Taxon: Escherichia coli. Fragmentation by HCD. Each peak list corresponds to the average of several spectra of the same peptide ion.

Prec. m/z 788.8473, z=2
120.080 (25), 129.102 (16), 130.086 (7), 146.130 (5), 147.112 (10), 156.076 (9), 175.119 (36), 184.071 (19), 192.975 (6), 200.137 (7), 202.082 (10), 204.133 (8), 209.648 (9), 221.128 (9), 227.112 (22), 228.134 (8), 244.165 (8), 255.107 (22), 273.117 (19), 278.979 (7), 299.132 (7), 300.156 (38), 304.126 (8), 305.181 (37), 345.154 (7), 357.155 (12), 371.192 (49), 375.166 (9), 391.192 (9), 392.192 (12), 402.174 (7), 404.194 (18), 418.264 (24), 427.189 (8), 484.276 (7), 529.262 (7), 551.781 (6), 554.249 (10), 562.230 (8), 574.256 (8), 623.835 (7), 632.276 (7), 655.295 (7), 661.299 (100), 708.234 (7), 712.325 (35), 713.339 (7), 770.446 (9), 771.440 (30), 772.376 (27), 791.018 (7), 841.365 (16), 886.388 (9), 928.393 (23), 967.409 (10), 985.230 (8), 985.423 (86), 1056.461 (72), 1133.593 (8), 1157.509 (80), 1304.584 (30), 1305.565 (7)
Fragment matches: 175.119: y(1) +R, 391.192: y(3) +SE, 554.249: y(4) +Y, 655.295: y(5) +T, 712.325: y(6) +G, 841.365: y(7) +E, 928.393: y(8) +S, 985.423: y(9) +G, 1056.461: y(10) +A, 1157.509: y(11) +T, 1304.584: y(12) +F, 202.082: b(3) +GGS, 273.117: b(4) +A, 967.409: y(9)-H2O, 184.071: b(3)-H2O, 255.107: b(4)-H2O, 402.174: b(5)-H2O, 574.256: b(7)-H2O, 120.080: imm F, 713.339: y(6) isotope
Plausible peptides:
* GGSAFTAGSEGTYSER (99%)
Modified residues: none
Chemical formula: C65H97N19O27
Protein match: Probable 9-O-acetyl-N-acetylneuraminic acid deacetylase (nanS, P39370)
Location: 121-136